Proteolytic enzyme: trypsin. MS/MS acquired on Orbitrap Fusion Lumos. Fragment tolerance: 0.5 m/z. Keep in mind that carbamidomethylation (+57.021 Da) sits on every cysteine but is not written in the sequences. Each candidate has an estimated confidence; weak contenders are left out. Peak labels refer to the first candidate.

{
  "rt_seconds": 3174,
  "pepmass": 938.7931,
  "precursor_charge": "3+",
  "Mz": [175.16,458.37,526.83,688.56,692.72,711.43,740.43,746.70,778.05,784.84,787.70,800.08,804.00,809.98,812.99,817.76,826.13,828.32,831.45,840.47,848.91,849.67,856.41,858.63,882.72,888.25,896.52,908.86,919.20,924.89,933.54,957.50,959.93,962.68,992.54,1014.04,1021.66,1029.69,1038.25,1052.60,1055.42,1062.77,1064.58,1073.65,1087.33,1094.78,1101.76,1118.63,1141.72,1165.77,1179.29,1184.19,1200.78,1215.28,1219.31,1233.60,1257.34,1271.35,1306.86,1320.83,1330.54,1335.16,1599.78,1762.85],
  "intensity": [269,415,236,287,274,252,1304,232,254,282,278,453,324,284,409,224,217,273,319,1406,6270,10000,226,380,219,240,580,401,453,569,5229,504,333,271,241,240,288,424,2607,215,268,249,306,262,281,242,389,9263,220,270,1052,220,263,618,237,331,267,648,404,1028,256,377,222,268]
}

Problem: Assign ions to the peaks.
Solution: y1 +R (175.16), y4 +ALV (458.37), y8 (858.63), y9 +Y (1021.66), y10 +P (1118.63), y16 (1762.85), y18++ +RR (1038.25), b6 (740.43), b7 +R (896.52), b8 +R (1052.60), b8++ (526.83), b12++ (711.43), b14++ +CD (848.91), b20++ (1179.29), b22++ +AL (1271.35), b23++ +V (1320.83), y10-NH3 (1101.76)

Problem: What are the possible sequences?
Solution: KGYFEDRRPSANCDPYAVTEALVR
Probability: 99%

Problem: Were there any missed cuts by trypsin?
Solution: 2; cleavage was missed after K1 and R7.